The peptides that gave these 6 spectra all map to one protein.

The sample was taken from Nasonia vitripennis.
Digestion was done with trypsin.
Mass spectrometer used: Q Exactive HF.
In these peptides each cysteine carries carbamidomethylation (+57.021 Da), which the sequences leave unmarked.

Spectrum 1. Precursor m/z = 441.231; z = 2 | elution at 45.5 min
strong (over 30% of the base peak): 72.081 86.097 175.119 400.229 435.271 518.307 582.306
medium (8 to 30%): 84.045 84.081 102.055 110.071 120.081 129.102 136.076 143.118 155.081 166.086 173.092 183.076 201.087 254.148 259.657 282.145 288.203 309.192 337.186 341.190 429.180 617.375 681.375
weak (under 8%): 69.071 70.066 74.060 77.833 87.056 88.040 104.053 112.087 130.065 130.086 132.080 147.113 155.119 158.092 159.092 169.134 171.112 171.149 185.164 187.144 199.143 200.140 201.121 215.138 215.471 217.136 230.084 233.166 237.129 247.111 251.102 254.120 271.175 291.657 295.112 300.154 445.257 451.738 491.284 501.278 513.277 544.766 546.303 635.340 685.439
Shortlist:
#1 EAVM[Oxidation]FLR (99%)
Fragment annotation:
| m/z | ion |
|---|---|
| 72.081 | imm. V |
| 435.271 | y(3) |
| 86.097 | imm. L/I |
| 582.306 | y(4) |
| 175.119 | y(1) |
| 518.307 | y(4)-CH4SO |
| 173.092 | a(2) |
| 288.203 | y(2) |
| 201.087 | b(2) |
| 617.375 | y(5)-CH4SO |
| 282.145 | b(3)-H2O |
| 309.192 | y(5)-CH4SO++ |
| 341.190 | y(5)++ |
| 120.081 | imm. F |
| 183.076 | b(2)-H2O |
| 259.657 | y(4)-CH4SO++ |
| 102.055 | a(1) |
| 429.180 | b(4)-H2O |
| 681.375 | y(5) |
| 84.045 | imm. E-H2O |
| 143.118 | int AV-CO |
| 247.111 | int VM[Oxidation] |
| 291.657 | y(4)++ |
| 171.112 | int AV |
| 295.112 | int M[Oxidation]F |
| 104.053 | imm. M |
| 112.087 | imm. R-NH3 |
| 300.154 | b(3) |
| 271.175 | y(2)-NH3 |
| 158.092 | y(1)-NH3 |

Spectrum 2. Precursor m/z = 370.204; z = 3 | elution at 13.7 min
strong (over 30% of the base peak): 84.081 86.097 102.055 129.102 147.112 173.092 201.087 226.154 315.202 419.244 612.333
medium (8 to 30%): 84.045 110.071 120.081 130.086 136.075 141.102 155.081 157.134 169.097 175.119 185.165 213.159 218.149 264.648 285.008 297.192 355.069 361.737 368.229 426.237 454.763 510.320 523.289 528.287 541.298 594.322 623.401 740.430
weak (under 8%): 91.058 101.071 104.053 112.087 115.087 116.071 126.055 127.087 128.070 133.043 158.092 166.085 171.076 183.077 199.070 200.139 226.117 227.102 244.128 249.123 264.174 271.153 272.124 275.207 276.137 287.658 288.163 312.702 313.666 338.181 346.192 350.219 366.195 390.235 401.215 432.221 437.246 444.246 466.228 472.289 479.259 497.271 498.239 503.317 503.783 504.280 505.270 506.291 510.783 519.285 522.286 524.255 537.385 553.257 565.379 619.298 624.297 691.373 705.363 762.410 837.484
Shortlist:
#1 AEAPKAPEPAK (99%)
Fragment annotation:
| m/z | ion |
|---|---|
| 129.102 | y(1)-H2O |
| 173.092 | a(2) |
| 201.087 | b(2) |
| 315.202 | y(3) |
| 419.244 | y(8)++ |
| 147.112 | y(1) |
| 84.081 | imm. K-NH3 |
| 612.333 | y(6) |
| 102.055 | imm. E |
| 541.298 | y(5) |
| 130.086 | y(1)-NH3 |
| 454.763 | y(9)++ |
| 740.430 | y(7) |
| 297.192 | y(3)-H2O |
| 84.045 | imm. E-H2O |
| 218.149 | y(2) |
| 368.229 | int APKA |
| 594.322 | y(6)-H2O |
| 426.237 | y(4)-H2O |
| 523.289 | y(5)-H2O |
| 837.484 | y(8) |
| 271.153 | y(5)++ |
| 479.259 | b(5)-H2O |
| 272.124 | b(3) |
| 200.139 | y(2)-H2O |
| 444.246 | y(4) |
| 519.285 | y(10)++ |
| 244.128 | a(3) |
| 497.271 | b(5) |
| 183.077 | b(2)-H2O |

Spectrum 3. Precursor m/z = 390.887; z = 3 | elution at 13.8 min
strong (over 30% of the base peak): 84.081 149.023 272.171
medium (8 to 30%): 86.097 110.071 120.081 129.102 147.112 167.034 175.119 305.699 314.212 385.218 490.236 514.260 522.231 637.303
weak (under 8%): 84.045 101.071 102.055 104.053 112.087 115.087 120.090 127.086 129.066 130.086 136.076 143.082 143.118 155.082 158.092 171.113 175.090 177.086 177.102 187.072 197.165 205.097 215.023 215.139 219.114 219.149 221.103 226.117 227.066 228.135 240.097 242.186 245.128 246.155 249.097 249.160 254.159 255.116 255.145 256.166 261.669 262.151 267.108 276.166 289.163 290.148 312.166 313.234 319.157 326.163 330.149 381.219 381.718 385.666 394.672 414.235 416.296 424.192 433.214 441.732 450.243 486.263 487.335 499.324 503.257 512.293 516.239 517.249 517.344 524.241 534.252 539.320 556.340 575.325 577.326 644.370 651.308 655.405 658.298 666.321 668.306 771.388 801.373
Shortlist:
#1 KIKDAVEDPR (99%)
Fragment annotation:
| m/z | ion |
|---|---|
| 272.171 | y(2) |
| 84.081 | imm. K-NH3 |
| 175.119 | y(1) |
| 86.097 | imm. L/I |
| 516.239 | y(4) |
| 102.055 | imm. E |
| 84.045 | imm. E-H2O |
| 112.087 | imm. R-NH3 |
| 441.732 | b(8)-NH3++ |
| 255.145 | y(2)-NH3 |
| 556.340 | b(5) |
| 539.320 | b(5)-NH3 |
| 158.092 | y(1)-NH3 |
| 254.159 | y(2)-H2O |
| 801.373 | y(7) |
| 450.243 | b(8)++ |
| 655.405 | b(6) |
| 242.186 | b(2) |
| 414.235 | int KDAV |

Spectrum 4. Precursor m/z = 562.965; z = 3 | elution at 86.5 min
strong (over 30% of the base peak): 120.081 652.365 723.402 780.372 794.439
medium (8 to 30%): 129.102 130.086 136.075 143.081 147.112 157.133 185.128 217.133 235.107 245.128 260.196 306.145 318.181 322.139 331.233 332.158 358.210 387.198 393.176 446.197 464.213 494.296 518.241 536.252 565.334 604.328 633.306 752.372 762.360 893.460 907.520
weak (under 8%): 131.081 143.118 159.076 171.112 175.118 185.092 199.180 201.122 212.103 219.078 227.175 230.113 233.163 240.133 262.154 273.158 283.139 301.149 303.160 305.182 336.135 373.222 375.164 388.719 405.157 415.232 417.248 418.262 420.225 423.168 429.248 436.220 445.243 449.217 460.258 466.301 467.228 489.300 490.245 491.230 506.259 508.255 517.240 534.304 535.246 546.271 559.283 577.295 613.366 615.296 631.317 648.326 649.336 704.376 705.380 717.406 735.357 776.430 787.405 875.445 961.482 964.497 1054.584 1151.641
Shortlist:
#1 LGFMSPFIAASAYALK (90%)
Fragment annotation:
| m/z | ion |
|---|---|
| 794.439 | y(8) |
| 723.402 | y(7) |
| 120.081 | imm. F |
| 652.365 | y(6) |
| 780.372 | b(7) |
| 907.520 | y(9) |
| 245.128 | int PF |
| 494.296 | y(4) |
| 331.233 | y(3) |
| 762.360 | b(7)-H2O |
| 565.334 | y(5) |
| 147.112 | y(1) |
| 633.306 | b(6) |
| 260.196 | y(2) |
| 393.176 | int ASAY |
| 129.102 | y(1)-H2O |
| 536.252 | b(5) |
| 217.133 | int PF-CO |
| 318.181 | b(3) |
| 136.075 | imm. Y |
| 358.210 | int PFI |
| 518.241 | b(5)-H2O |
| 893.460 | b(8) |
| 332.158 | int SPF |
| 322.139 | int SAY |
| 235.107 | int AY |
| 185.128 | int IA |
| 157.133 | int IA-CO |
| 306.145 | int AYA |
| 143.081 | int AA |
| 130.086 | y(1)-NH3 |
| 787.405 | y(15)++ |
| 212.103 | int AAS-H2O |
| 171.112 | b(2) |
| 615.296 | b(6)-H2O |
| 159.076 | int AS |
| 508.255 | a(5) |
| 423.168 | int GFMS |
| 776.430 | y(8)-H2O |
| 301.149 | int AASA |
| 445.243 | int SPFI |
| 1151.641 | y(11) |
| 131.081 | int AS-CO |
| 429.248 | int PFIA |
| 449.217 | b(4) |
| 875.445 | b(8)-H2O |
| 143.118 | a(2) |
| 1054.584 | y(10) |
| 964.497 | b(9) |
| 219.078 | int MS |
| 230.113 | int AAS |
| 185.092 | int SP |
| 336.135 | int GFM |
| 388.719 | y(8)-H2O++ |

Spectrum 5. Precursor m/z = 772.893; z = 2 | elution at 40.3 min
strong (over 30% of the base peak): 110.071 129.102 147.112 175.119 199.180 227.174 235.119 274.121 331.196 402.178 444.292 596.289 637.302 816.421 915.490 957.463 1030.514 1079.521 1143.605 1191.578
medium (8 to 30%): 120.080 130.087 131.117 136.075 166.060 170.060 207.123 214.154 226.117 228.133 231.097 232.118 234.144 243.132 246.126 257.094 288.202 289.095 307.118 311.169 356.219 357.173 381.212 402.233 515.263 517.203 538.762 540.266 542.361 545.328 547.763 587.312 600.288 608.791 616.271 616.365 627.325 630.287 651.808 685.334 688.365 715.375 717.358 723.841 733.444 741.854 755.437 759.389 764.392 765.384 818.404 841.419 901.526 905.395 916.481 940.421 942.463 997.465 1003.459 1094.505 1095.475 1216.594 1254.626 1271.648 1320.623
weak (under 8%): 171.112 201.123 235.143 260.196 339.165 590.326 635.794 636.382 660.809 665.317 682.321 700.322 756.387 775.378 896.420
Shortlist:
#1 LCQIDVGATGGAAPSK (99%)
Fragment annotation:
| m/z | ion |
|---|---|
| 816.421 | y(10) |
| 1030.514 | y(12) |
| 129.102 | y(1)-H2O |
| 331.196 | y(3) |
| 402.178 | b(3) |
| 274.121 | b(2) |
| 147.112 | y(1) |
| 1143.605 | y(13) |
| 915.490 | y(11) |
| 234.144 | y(2) |
| 1271.648 | y(14) |
| 402.233 | y(4) |
| 587.312 | y(7) |
| 688.365 | y(8) |
| 130.087 | y(1)-NH3 |
| 357.173 | int QID |
| 759.389 | y(9) |
| 630.287 | b(5) |
| 246.126 | a(2) |
| 517.203 | int CQID |
| 515.263 | b(4) |
| 1254.626 | y(14)-NH3 |
| 627.325 | y(14)-H2O++ |
| 997.465 | b(10)-H2O |
| 228.133 | int VGA |

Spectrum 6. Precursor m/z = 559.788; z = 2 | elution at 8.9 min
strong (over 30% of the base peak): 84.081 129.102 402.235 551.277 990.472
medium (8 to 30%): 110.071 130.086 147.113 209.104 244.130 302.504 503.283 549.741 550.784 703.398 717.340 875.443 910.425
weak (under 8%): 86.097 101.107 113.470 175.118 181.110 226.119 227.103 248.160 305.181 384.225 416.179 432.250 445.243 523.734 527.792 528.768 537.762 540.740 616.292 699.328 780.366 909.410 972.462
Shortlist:
#1 KDGDTVTPGTK (99%)
Fragment annotation:
| m/z | ion |
|---|---|
| 129.102 | y(1)-H2O |
| 84.081 | imm. K-NH3 |
| 402.235 | y(4) |
| 551.277 | precursor-NH3++ |
| 990.472 | y(10) |
| 875.443 | y(9) |
| 550.784 | precursor-H2O++ |
| 147.113 | y(1) |
| 503.283 | y(5) |
| 717.340 | b(7) |
| 130.086 | y(1)-NH3 |
| 244.130 | b(2) |
| 703.398 | y(7) |
| 972.462 | b(10) |
| 226.119 | b(2)-H2O |
| 384.225 | y(4)-H2O |
| 416.179 | b(4) |
| 616.292 | b(6) |
| 248.160 | y(2) |
| 101.107 | a(1) |
| 699.328 | b(7)-H2O |
| 227.103 | b(2)-NH3 |
| 305.181 | y(3) |

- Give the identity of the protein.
  Dihydrolipoyllysine-residue succinyltransferase component of 2-oxoglutarate dehydrogenase complex, mitochondrial (100120735, A0A7M7G6E5).

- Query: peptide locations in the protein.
  KDGDTVTPGTK (137-147), LCQIDVGATGGAAPSK (148-163), AEAPKAPEPAK (170-180), LGFMSPFIAASAYALK (310-325), EAVMFLR (461-467), KIKDAVEDPR (468-477).

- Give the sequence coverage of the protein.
  15%, that is 71 of 483 residues.